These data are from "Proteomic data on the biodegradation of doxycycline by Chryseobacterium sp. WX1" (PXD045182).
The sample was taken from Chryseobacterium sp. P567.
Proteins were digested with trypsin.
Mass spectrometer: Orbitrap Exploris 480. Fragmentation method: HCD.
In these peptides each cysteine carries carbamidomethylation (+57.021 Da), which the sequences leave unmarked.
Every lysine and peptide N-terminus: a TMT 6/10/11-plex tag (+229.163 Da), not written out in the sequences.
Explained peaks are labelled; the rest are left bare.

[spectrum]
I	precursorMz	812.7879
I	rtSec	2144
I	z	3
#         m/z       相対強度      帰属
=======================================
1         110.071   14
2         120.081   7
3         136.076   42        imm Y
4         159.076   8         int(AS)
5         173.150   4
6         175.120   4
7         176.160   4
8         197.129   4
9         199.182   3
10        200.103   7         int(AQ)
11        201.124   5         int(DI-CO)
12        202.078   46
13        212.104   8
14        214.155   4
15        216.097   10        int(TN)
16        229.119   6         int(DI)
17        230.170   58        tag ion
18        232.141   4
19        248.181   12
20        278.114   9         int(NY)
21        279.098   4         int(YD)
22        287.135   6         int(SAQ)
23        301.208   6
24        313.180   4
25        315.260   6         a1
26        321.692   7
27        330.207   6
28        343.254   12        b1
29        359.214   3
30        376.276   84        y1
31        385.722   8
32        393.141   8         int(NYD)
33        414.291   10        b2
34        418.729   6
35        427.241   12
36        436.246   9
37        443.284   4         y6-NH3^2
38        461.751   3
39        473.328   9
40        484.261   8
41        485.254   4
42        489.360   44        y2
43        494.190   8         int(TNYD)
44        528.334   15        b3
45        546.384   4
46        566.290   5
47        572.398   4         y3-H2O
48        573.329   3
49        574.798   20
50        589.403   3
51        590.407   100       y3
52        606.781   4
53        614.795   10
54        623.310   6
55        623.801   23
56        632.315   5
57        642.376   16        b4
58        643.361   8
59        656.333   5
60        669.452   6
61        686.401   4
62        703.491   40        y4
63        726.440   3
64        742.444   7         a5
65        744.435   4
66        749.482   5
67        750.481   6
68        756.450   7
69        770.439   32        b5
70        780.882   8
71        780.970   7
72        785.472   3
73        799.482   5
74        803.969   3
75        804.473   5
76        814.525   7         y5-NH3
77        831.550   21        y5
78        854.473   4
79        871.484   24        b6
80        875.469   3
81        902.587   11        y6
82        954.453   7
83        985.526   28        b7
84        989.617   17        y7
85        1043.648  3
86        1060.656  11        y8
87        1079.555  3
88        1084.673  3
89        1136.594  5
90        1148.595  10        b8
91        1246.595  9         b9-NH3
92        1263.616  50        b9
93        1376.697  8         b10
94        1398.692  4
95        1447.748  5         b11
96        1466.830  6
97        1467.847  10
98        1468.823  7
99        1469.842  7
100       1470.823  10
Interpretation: LANNQTNYDIASAQITLK
Estimated confidence: very high
Error: -0.3 ppm
Intensity explained: 63%
Cleavages seen: 17 of 17
Protein: TolC family protein (EU348_02915, A0A411DII2)
Location: 383-400
Neutral mass: 2435.342 Da
Order not fixed by the main ion series: none